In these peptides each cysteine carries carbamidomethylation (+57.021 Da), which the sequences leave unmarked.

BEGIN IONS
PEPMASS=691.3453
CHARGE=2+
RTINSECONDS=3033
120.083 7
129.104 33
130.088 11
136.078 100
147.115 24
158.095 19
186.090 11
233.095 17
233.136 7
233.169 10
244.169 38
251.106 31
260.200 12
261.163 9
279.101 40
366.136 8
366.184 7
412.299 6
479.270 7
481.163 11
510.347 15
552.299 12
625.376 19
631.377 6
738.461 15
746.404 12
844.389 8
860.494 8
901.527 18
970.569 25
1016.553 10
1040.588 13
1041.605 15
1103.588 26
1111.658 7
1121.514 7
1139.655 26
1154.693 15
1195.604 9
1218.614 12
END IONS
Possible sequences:
* YDSDYIDHLLK (confidence 99%)
Modifications: none; Calculated mass: 1380.6561 Da; Error: +14.4 ppm; Matched intensity: 60%; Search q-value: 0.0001; Protein's organism: Carnobacterium maltaromaticum; Order not fixed by the main ion series: H8-L9
Fragment assignments: 129.104 y1-H2O, 130.088 y1-NH3, 136.078 imm Y, 147.115 y1, 251.106 a2, 260.200 y2, 279.101 b2, 366.136 b3, 366.184 internal IDH, 479.270 internal IDHL, 481.163 b4, 510.347 y4, 552.299 y9++, 625.376 y5, 738.461 y6, 901.527 y7, 1016.553 y8, 1103.588 y9, 1218.614 y10
Looks chimeric with: KVIAPLELELTR/2 at m/z 691.43, with 412.299 b4, 970.569 y8, 1041.605 y9, 1154.693 y10

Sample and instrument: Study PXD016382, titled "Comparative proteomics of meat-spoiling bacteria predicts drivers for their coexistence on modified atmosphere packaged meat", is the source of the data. The sample: material: bacterial cells; medium: meat simulation medium; time: exponential growth phase. Proteins were digested with trypsin. Spectra were acquired by HCD fragmentation; the instrument was Q Exactive HF-X.